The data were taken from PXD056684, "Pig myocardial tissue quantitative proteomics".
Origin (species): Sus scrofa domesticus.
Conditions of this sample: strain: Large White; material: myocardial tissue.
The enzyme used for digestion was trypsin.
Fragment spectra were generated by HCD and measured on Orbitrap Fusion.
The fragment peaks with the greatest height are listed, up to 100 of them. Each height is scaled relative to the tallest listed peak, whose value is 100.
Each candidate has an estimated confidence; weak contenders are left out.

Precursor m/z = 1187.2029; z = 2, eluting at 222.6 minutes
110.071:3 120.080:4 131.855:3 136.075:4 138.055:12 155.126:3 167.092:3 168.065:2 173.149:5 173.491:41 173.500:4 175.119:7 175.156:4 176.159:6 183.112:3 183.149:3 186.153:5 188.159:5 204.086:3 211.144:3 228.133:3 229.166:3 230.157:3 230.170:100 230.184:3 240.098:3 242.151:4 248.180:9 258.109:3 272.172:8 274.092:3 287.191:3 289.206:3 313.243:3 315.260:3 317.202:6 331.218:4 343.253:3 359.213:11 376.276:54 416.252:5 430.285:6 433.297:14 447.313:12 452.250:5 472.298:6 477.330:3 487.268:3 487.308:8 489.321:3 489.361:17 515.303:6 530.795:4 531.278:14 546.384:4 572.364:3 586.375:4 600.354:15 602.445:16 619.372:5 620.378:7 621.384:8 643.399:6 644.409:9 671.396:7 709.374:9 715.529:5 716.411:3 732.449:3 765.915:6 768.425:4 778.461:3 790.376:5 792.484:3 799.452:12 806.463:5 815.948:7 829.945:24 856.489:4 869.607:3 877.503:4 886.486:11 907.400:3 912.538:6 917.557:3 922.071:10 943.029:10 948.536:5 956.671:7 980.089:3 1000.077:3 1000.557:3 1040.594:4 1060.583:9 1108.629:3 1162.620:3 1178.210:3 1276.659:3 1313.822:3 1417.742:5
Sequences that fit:
- [TMT6plex]-WDGK[TMT6plex]DLEDLQILIK[TMT6plex] | 99%
Modifications: a TMT 6/10/11-plex tag on the N-terminus, a TMT 6/10/11-plex tag on K4 and a TMT 6/10/11-plex tag on K14 | Elemental formula: C101[13C]12H184N21[15N]3O30 | Intensity explained: 43% | Backbone bonds with an ion: 9 of 13 | Precursor neutral mass: 2372.391 Da
Peaks accounted for:
tag ion	230.170
y(1)	376.276
b(1)	416.252
y(2)	489.361
b(2)	531.278
internal K[TMT6plex]DL	586.375
y(3)	602.445
internal GK[TMT6plex]DL	643.399
b(8)^2	709.374
y(4)	715.529
b(9)^2	765.915
b(10)^2	829.945
b(11)^2	886.486
y(12)^2	922.071
b(12)^2	943.029
y(6)	956.671
b(5)	1060.583
p-H2O^2	1178.210
y(9)	1313.822
b(8)	1417.742